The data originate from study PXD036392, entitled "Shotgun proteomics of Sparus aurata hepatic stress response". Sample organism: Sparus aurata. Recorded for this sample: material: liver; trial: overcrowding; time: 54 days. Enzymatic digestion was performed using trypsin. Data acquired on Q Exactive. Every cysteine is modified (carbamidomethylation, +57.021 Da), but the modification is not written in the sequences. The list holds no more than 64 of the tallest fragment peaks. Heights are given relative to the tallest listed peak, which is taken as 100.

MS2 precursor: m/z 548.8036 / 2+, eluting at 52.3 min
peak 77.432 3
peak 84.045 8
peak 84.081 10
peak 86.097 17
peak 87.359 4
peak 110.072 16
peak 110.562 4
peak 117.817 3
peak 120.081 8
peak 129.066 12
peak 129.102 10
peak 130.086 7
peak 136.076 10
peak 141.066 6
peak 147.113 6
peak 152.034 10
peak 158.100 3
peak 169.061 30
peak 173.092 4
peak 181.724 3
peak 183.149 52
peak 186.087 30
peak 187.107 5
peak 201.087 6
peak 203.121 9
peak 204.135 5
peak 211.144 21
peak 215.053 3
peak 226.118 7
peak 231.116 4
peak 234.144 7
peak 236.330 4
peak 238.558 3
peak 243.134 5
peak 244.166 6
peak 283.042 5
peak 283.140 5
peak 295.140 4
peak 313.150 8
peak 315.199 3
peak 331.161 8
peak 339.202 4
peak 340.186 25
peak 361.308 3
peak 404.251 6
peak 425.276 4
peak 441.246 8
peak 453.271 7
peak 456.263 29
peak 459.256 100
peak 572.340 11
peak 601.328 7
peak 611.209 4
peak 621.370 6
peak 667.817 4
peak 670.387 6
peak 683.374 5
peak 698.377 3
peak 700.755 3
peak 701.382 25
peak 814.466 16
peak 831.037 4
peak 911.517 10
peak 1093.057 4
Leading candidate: GQPLEIPGASK
Certainty: very high, 99%
Modified residues: none | Mass error: +0.2 ppm | Share of listed intensity explained: 71% | Cleavages seen: 7 of 10 | Protein: Aldehyde dehydrogenase 1 family member L1 (ALDH1L1, A0A671UEE5) | Location: 278-288 | Precursor neutral mass: 1095.593 Da | Residues whose order the peaks leave open: G1-Q2, P7-A9
Assigned peaks:
imm. E-H2O	84.05
imm. K-NH3	84.08
imm. L/I	86.10
int GA	129.07
y1-H2O	129.10
y1-NH3	130.09
y1	147.11
b2-NH3	169.06
int PL-CO	183.15
b2	186.09
int PL	211.14
int QP	226.12
y2	234.14
int LE	243.13
b3	283.14
int PGAS	313.15
int QPL	339.20
int PLE	340.19
y5-H2O	441.25
int PLEI	453.27
y9(2+)	456.26
y5	459.26
y6	572.34
y7-H2O	683.37
y7	701.38
y8	814.47
y9	911.52